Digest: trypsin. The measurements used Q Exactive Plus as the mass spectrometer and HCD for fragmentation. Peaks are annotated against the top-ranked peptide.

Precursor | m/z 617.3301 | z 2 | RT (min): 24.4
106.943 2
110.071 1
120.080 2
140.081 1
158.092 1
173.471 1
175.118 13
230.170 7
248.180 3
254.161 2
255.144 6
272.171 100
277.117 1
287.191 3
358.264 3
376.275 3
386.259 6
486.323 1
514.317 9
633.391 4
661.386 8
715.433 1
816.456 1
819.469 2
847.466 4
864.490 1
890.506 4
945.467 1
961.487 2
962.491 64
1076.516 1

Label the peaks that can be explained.
272.171 = y2; 962.491 = b6; 175.118 = y1; 514.317 = b3; 661.386 = b4; 230.170 = intact tag; 255.144 = y2-NH3; 386.259 = b2; 847.466 = b5; 633.391 = a4; 358.264 = a2; 287.191 = b1; 254.161 = y2-H2O; 819.469 = a5; 120.080 = Imm-F; 945.467 = b6-NH3; 486.323 = a3; 158.092 = y1-NH3

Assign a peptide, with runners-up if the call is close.
[TMT6plex]-GVQFWDPR
Confidence: 0.99